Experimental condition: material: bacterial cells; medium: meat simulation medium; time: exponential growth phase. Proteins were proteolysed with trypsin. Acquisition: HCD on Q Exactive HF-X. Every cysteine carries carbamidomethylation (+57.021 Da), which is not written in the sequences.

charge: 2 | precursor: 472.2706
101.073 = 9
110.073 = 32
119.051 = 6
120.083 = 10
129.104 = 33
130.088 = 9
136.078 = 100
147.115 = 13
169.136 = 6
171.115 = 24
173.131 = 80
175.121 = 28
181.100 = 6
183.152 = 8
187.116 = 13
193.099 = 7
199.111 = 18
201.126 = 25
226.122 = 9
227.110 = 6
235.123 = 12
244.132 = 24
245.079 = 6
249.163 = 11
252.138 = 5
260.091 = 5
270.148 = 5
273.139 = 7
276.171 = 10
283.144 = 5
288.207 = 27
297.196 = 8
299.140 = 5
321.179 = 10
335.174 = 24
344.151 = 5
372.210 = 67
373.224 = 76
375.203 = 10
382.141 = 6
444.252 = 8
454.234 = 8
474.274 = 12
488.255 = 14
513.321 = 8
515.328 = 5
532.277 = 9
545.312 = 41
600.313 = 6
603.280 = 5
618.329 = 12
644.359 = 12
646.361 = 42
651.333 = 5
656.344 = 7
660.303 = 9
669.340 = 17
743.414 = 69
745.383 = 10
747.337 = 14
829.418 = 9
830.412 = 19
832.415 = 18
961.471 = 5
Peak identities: 175.121 is y1+, 375.203 is y3+, 474.274 is y4+, 545.312 is y5+, 646.361 is y6+, 743.414 is y7+, 372.210 is y7++, 201.126 is b2+, 173.131 is a2+, 252.138 is internal PTA-H2O, 270.148 is internal PTA
What it could be:
1. TVPTAVAER (prob. 99%)
Molecular formula: C40H70N12O14; Theoretical neutral mass: 942.5134 Da; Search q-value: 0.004; Protein: Transketolase (tkt, A0AAW9JZU0); Species: Carnobacterium maltaromaticum